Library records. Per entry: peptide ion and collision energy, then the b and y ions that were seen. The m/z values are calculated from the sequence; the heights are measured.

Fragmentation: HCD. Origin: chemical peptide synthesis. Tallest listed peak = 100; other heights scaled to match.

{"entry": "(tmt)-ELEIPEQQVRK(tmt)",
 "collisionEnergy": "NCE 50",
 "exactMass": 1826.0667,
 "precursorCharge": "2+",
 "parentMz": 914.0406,
 "x": [359.213, 376.276, 472.297, 532.377, 601.339, 631.445, 714.424, 887.562, 940.519, 1113.658, 1226.742],
 "intensity": [100, 22, 46, 2, 59, 2, 9, 4, 2, 5, 1],
 "annotation": ["b1", "y1", "b2", "y2", "b3", "y3", "b4", "y5", "b6", "y7", "y8"]}

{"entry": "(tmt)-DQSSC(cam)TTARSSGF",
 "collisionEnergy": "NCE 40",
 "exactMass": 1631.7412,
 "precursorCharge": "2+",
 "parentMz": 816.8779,
 "x": [166.086, 223.108, 345.197, 397.172, 473.256, 553.273, 560.288, 618.796, 624.310, 647.320, 662.312, 725.358, 734.338, 807.350, 826.405, 908.398, 986.436, 1009.446, 1073.468, 1080.483, 1160.500, 1288.559],
 "intensity": [23, 23, 100, 5, 31, 8, 32, 24, 16, 44, 4, 16, 16, 40, 14, 28, 13, 24, 20, 21, 29, 74],
 "annotation": ["y1", "y2", "b1", "y4", "b2", "y5", "b3", "b9++", "y6", "b4", "b10++", "y7", "b12++", "b5", "y8", "b6", "y9", "b7", "y10", "b8", "y11", "y12"]}

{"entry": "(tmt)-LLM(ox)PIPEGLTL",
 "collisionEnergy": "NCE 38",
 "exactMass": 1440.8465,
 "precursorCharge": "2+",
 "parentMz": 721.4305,
 "x": [132.102, 233.150, 343.254, 456.338, 603.374, 629.350, 700.427, 813.511, 1039.606, 1096.627, 1209.711],
 "intensity": [6, 32, 19, 37, 100, 14, 8, 58, 5, 9, 3],
 "annotation": ["y1", "y2", "b1", "b2", "b3", "y6", "b4", "b5", "b7", "b8", "b9"]}

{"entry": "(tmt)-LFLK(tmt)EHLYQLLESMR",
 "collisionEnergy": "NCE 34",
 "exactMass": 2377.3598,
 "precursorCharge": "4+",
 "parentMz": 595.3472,
 "x": [175.119, 306.159, 318.163, 343.254, 393.191, 409.594, 447.288, 480.836, 490.323, 501.643, 522.234, 544.329, 545.357, 582.024, 603.407, 613.887, 635.318, 670.429, 735.423, 748.402, 751.960, 815.990, 872.532, 876.461, 1039.524, 1089.707, 1152.608],
 "intensity": [8, 1, 1, 4, 14, 59, 25, 16, 5, 12, 23, 21, 100, 5, 2, 90, 37, 21, 1, 36, 14, 11, 1, 29, 25, 2, 4],
 "annotation": ["y1", "y2", "y5++", "b1", "y3", "b6+++", "b7+++", "b4++", "b2", "b8+++", "y4", "b9+++", "b5++", "b10+++", "b3", "b6++", "y5", "b7++", "b14+++", "y6", "b8++", "b9++", "b10++", "y7", "y8", "b5", "y9"]}

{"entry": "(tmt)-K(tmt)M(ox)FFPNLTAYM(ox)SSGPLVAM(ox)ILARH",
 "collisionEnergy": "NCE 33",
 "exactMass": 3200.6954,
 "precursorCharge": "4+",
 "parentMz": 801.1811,
 "x": [156.077, 312.178, 383.215, 414.231, 463.766, 496.299, 514.804, 568.834, 597.345, 609.383, 620.352, 676.894, 684.377, 727.418, 756.419, 762.936, 827.456, 844.468, 917.985, 926.524, 961.501, 1005.017, 1033.528, 1039.608, 1136.661, 1193.682, 1280.714, 1367.746],
 "intensity": [86, 6, 10, 6, 5, 17, 11, 17, 11, 13, 29, 33, 6, 48, 11, 100, 44, 51, 21, 14, 6, 10, 21, 6, 16, 11, 10, 8],
 "annotation": ["y1", "y2", "y3", "y7++", "y8++", "y4", "b4++", "y10++", "y11++", "y5", "b6++", "b7++", "y13++", "b8++", "y6", "b9++", "y7", "b10++", "b11++", "y8", "b12++", "b13++", "b14++", "y9", "y10", "y11", "y12", "y13"]}

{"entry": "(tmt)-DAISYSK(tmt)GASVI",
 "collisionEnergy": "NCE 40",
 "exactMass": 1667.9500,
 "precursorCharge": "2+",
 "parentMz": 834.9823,
 "x": [231.170, 345.197, 389.239, 416.234, 529.318, 612.355, 616.350, 640.866, 662.887, 676.385, 719.901, 769.435, 779.414, 803.519, 866.446, 890.551, 1053.614, 1140.646, 1253.730, 1324.767],
 "intensity": [7, 100, 3, 100, 59, 18, 44, 33, 17, 44, 48, 9, 20, 15, 15, 19, 6, 17, 4, 5],
 "annotation": ["y2", "b1", "y4", "b2", "b3", "b7++", "b4", "b8++", "y11++", "b9++", "b10++", "b11++", "b5", "y6", "b6", "y7", "y8", "y9", "y10", "y11"]}

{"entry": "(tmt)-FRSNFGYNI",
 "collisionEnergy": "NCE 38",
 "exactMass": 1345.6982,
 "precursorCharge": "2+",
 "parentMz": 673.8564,
 "x": [132.102, 246.145, 367.711, 377.239, 409.208, 441.245, 469.756, 533.340, 551.288, 608.309, 620.372, 734.415, 881.483, 938.505, 970.474, 1101.568, 1215.611],
 "intensity": [10, 29, 16, 7, 3, 9, 55, 5, 52, 100, 3, 7, 6, 30, 4, 19, 7],
 "annotation": ["y1", "y2", "b4++", "b1", "y3", "b5++", "b6++", "b2", "b7++", "b8++", "b3", "b4", "b5", "b6", "y8", "b7", "b8"]}

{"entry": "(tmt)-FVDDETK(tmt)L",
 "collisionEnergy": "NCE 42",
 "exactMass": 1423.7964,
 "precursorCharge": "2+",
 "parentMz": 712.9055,
 "x": [377.239, 476.307, 489.360, 590.407, 591.334, 647.358, 706.361, 719.450, 834.477, 835.404, 936.451, 949.504, 1048.572],
 "intensity": [100, 28, 27, 24, 48, 4, 54, 22, 18, 18, 8, 11, 10],
 "annotation": ["b1", "b2", "y2", "y3", "b3", "b7++", "b4", "y4", "y5", "b5", "b6", "y6", "y7"]}